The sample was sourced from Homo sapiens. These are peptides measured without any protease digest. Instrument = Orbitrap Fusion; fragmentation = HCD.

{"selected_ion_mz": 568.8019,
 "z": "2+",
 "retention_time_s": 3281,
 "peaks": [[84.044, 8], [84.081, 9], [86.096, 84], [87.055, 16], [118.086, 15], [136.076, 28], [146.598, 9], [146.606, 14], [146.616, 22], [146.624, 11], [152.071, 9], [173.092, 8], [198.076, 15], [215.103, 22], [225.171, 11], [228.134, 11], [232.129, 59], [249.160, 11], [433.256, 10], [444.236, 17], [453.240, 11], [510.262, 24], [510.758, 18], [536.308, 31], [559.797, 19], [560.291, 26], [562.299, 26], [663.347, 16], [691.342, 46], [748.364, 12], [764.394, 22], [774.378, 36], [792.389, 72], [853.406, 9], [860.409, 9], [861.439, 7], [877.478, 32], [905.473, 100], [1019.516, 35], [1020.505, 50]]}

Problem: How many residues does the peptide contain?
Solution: 9 residues long.

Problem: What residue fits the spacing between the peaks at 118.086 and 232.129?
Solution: Here the gap is 114.043, a match for asparagine (N) with its residue mass of 114.043.

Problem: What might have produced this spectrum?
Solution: RIYEETLNV
Confidence: very strong

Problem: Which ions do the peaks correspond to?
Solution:
118.09 → y1
232.13 → y2
433.26 → b3
562.30 → b4
691.34 → b5
792.39 → b6
905.47 → b7
453.24 → b7^2
1019.52 → b8
510.26 → b8^2
215.10 → y2-NH3
774.38 → b6-H2O
444.24 → b7-H2O^2
663.35 → a5
764.39 → a6
877.48 → a7
559.80 → prec-H2O^2
560.29 → prec-NH3^2
228.13 → int(LN)
84.04 → imm. E-H2O
86.10 → imm. L/I
87.06 → imm. N
136.08 → imm. Y

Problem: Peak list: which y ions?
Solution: y1 and y2.

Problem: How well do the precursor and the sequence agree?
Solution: Referenced to the computed m/z of 568.8009, the error is +1.7 ppm.

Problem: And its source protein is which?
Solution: BTB/POZ domain-containing adapter for CUL3-mediated RhoA degradation protein 2 (TNFAIP1, Q13829), residues 245 to 253.